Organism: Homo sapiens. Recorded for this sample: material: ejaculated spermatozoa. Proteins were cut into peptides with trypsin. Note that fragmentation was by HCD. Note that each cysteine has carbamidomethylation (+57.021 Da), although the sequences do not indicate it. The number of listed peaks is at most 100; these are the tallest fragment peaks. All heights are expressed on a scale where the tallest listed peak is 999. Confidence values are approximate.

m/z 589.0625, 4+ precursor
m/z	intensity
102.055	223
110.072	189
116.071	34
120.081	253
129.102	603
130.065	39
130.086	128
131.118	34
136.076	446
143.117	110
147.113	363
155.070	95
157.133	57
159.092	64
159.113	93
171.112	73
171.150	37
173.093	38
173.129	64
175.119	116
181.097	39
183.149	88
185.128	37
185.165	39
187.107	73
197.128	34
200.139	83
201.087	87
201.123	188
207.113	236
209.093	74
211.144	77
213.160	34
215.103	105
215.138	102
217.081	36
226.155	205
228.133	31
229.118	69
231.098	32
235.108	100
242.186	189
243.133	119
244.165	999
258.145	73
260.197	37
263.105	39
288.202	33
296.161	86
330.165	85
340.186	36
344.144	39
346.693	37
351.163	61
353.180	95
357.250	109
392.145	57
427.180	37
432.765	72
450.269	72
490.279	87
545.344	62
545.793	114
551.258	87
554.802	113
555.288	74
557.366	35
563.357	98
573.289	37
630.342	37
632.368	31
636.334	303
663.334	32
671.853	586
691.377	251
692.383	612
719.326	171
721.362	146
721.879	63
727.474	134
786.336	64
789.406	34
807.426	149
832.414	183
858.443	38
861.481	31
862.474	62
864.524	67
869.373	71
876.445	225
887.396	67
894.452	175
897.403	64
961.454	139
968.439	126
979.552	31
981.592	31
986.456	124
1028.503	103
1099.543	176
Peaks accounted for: 147.11 (y1), 244.17 (y2), 357.25 (y3), 557.37 (y5), 727.47 (y7), 864.52 (y8), 432.77 (y8^2), 979.55 (y9), 490.28 (y9^2), 554.80 (y10^2), 636.33 (y11^2), 671.85 (y12^2), 340.19 (b3), 129.10 (y1-H2O), 130.09 (y1-NH3), 226.16 (y2-H2O), 545.79 (y10-H2O^2), 663.33 (y12-NH3^2), 209.09 (b2-H2O), 450.27 (b4-H2O), 563.36 (b5-H2O), 807.43 (b7-H2O), 894.45 (b8-H2O), 102.06 (a1), 258.15 (internal SVA), 110.07 (immonium H), 136.08 (immonium Y)
First choice: EPLKLEDSVAYEDHGITVLPK
Estimated probability: 99%
Modified residues: none | Elemental formula: C106H169N25O35 | Explained intensity: 45% | Bond coverage: 11 of 20 | Observed mass: 2352.221 Da | Residues the ladder does not order: E1-L3, K4-V9, G15-I16, T17-V18